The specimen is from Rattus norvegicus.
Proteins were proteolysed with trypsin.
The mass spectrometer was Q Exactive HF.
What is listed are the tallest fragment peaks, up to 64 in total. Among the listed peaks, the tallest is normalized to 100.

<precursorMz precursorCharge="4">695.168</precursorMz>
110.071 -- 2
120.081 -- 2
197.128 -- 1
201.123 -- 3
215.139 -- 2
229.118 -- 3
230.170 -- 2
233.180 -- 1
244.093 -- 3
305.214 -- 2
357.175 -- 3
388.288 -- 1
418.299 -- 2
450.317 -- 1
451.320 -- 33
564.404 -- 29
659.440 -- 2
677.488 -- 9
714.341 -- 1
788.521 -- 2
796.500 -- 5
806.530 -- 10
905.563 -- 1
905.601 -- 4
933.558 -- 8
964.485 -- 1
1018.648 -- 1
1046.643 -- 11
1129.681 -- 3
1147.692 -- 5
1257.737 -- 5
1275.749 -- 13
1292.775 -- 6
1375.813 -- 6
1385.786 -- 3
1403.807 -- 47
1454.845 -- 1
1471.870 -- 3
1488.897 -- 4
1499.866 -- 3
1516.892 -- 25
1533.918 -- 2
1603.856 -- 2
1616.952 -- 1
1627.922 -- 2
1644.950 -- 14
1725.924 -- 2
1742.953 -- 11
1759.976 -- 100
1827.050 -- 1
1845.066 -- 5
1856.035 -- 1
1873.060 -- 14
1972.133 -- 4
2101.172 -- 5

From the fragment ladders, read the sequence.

From precursor m/z 695.168 and charge 4+, the neutral mass comes to 2776.643 Da.

y fragments, read from the C-terminus, starting with one water and one proton (19.018):
y1 451.320: +432.302 = K(+304.21)
y2 564.404: +113.084 = L/I
y3 677.488: +113.084 = L/I
y4 806.530: +129.042 = E
y5 905.601: +99.071 = V
Step from the last y ion to MH+: 1872.05 = an unassigned stretch

b ladder, starting at 1.007 for a proton, read from the N-terminus:
b1 418.299: +417.292 = L/I with the terminal +304.21
b3 659.440: +241.141 = possibly L/I + Q (order not shown)
b4 796.500: +137.060 = H
b5 933.558: +137.058 = H
b6 1046.643: +113.085 = L/I
b7 1147.692: +101.049 = T
b8 1275.749: +128.057 = Q
b9 1403.807: +128.058 = Q
b10 1516.892: +113.085 = L/I
b11 1644.950: +128.058 = Q
b12 1759.976: +115.026 = D
b13 1873.060: +113.084 = L/I
b14 1972.133: +99.073 = V
b15 2101.172: +129.039 = E
Taking water and the last b ion from MH+ leaves 658.47 = an unassigned stretch

Sequence with mass gaps: [+304.2071]-L{241.141}HHLTQQLQDLVELLK[+304.2071]. Mass does not tell L from I, so L stands for either.

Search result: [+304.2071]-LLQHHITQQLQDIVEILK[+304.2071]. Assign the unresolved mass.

Gap 241.141 -> LQ (241.143)
Peptide mass: 2776.646 Da (calculated).

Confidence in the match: 0.99
Peak identities:
| m/z | ion |
|---|---|
| 110.071 | immonium H |
| 197.128 | int IT-H2O |
| 201.123 | int DI-CO |
| 215.139 | int IT |
| 229.118 | int DI |
| 244.093 | int QD |
| 305.214 | tag ion |
| 357.175 | int LQD |
| 418.299 | b1 |
| 451.320 | y1 |
| 564.404 | y2 |
| 659.440 | b3 |
| 677.488 | y3 |
| 788.521 | y4-H2O |
| 796.500 | b4 |
| 806.530 | y4 |
| 905.563 | a5 |
| 905.601 | y5 |
| 933.558 | b5 |
| 1018.648 | a6 |
| 1046.643 | b6 |
| 1129.681 | b7-H2O |
| 1147.692 | b7 |
| 1257.737 | b8-H2O |
| 1275.749 | b8 |
| 1375.813 | a9 |
| 1385.786 | b9-H2O |
| 1403.807 | b9 |
| 1488.897 | a10 |
| 1499.866 | b10-NH3 |
| 1516.892 | b10 |
| 1616.952 | a11 |
| 1627.922 | b11-NH3 |
| 1644.950 | b11 |
| 1742.953 | b12-NH3 |
| 1759.976 | b12 |
| 1845.066 | a13 |
| 1856.035 | b13-NH3 |
| 1873.060 | b13 |
| 1972.133 | b14 |
| 2101.172 | b15 |